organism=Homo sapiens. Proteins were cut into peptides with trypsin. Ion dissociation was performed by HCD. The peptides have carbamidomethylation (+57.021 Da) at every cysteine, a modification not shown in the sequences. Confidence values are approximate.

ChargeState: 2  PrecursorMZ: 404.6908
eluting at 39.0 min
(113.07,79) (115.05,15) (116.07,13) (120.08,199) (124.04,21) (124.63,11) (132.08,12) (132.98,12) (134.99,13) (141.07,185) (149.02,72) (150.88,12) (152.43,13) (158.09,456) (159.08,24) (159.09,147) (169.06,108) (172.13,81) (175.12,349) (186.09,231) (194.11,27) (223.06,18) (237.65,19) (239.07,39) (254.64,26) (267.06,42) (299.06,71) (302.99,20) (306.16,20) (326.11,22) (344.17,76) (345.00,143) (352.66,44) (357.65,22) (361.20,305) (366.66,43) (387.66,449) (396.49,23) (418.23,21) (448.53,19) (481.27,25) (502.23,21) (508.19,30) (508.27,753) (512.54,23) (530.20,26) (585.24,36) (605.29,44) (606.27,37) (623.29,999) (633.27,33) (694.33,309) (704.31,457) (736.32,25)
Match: NADFWR - 99%
Formula: C37H49N11O10; Calculated monoisotopic mass: 807.3664 Da; Explained intensity: 64%; Bonds covered: 5 of 5; Protein match: Splicing factor Cactin (CACTIN, Q8WUQ7); Location: 359-364; Organism: Homo sapiens; Precursor neutral mass: 807.367 Da
Fragment assignments:
- 623.29: y4
- 508.27: y3
- 158.09: a2
- 175.12: y1
- 694.33: y5
- 361.20: y2
- 186.09: b2
- 120.08: Imm-F
- 159.09: Imm-W
- 169.06: b2-NH3
- 344.17: y2-NH3
- 605.29: y4-H2O
- 606.27: y4-NH3